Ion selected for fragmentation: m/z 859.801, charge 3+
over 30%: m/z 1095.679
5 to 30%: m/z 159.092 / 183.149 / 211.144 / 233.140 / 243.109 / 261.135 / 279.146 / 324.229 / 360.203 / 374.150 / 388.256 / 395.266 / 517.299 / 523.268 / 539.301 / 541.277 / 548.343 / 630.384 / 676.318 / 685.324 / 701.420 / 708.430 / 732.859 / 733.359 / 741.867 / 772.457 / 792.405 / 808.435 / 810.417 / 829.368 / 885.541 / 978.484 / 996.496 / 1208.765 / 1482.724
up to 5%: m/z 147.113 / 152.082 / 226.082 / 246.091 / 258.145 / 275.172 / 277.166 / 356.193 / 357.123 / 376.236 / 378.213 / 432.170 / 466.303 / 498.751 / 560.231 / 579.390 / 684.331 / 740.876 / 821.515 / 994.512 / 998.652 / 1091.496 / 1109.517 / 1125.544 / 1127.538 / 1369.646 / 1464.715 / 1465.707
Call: [Acetyl]-HVVYPTAWMNQLPLLAAIEIQK (confidence 99%)
Calculated mass: 2576.3825 Da | Backbone bonds with an ion: 16 of 21 | Taxon: Homo sapiens | Observed mass: 2576.381 Da
Ions assigned: y1 at 147.113, y2 at 275.172, y3 at 388.256, y4 at 517.299, y5 at 630.384, y6 at 701.420, y7 at 772.457, y8 at 885.541, y10 at 1095.679, y10^2 at 548.343, y11 at 1208.765, b2 at 279.146, b3 at 378.213, b4 at 541.277, b7 at 810.417, b8 at 996.496, b8^2 at 498.751, b9 at 1127.538, b11 at 1369.646, b11^2 at 685.324, b12 at 1482.724, b12^2 at 741.867, y2-17 at 258.145, b2-18 at 261.135, b3-18 at 360.203, b4-18 at 523.268, b7-18 at 792.405, b8-18 at 978.484, b9-18 at 1109.517, b11-18^2 at 676.318, b12-18 at 1464.715, b12-17 at 1465.707, b12-18^2 at 732.859, b12-17^2 at 733.359, a1 at 152.082, int(LP-28) at 183.149, int(LP) at 211.144, int(NQ) at 243.109, int(MN) at 246.091, int(LPL) at 324.229, int(NQL) at 356.193, int(MNQ) at 374.150, int(PLLA) at 395.266, int(WMN) at 432.170, int(PLLAA) at 466.303, int(WMNQ) at 560.231, int(PLLAAI) at 579.390, imm. W at 159.092

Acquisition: Source organism: Homo sapiens. Digestion: trypsin. Spectra were acquired by HCD fragmentation.